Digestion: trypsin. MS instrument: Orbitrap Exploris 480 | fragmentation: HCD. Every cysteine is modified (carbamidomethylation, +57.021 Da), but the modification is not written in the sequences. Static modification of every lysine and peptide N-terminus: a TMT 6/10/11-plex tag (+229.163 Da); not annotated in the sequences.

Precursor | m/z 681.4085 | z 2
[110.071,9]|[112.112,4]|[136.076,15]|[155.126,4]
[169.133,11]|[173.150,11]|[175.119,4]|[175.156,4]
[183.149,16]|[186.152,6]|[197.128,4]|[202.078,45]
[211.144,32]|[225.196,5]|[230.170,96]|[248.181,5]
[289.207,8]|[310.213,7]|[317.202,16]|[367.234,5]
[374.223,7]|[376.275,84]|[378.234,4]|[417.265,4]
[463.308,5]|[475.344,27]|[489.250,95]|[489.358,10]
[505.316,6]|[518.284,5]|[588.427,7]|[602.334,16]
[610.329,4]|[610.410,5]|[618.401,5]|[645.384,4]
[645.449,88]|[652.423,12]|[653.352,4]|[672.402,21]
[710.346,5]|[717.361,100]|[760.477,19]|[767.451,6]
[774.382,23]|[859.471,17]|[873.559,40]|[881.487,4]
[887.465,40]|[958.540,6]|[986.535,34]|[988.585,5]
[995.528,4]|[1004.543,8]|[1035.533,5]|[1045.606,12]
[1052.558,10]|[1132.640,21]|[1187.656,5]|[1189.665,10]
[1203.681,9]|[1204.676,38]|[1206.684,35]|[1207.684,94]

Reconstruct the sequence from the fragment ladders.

The precursor appears at m/z 681.4085 with charge 2+; its neutral mass is 1360.802 Da.

From the C-terminus, the y series, with water plus one proton (19.018) as its origin:
y1 376.275: +357.257 = K(+229.16)
y2 475.344: +99.069 = V
y3 588.427: +113.083 = L/I
y4 645.449: +57.022 = G
y5 760.477: +115.028 = D
y6 873.559: +113.082 = L/I
y7 988.585: +115.026 = D
y8 1045.606: +57.021 = G
Last y ion to whole peptide (MH+): 316.20 = S with the terminal +229.16

The b ions, taken from the N-terminus, build up from a proton (1.007):
b1 317.202: +316.195 = S with the terminal +229.16
b2 374.223: +57.021 = G
b3 489.250: +115.027 = D
b4 602.334: +113.084 = L/I
b5 717.361: +115.027 = D
b6 774.382: +57.021 = G
b7 887.465: +113.083 = L/I
b8 986.535: +99.070 = V
From the final b ion to the whole peptide (MH+ minus water): 357.26 = K(+229.16)

Peptide: SGDIDGLVK | calculated mass: 1360.797 Da. Telling L from I takes more than these masses.

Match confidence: 99%
Peak annotations: 230.170: whole tag; 289.207: a1; 317.202: b1; 374.223: b2; 376.275: y1; 475.344: y2; 489.250: b3; 588.427: y3; 602.334: b4; 645.449: y4; 672.402: precursor-H2O^2; 717.361: b5; 760.477: y5; 774.382: b6; 859.471: a7; 873.559: y6; 887.465: b7; 958.540: a8; 986.535: b8; 988.585: y7; 1045.606: y8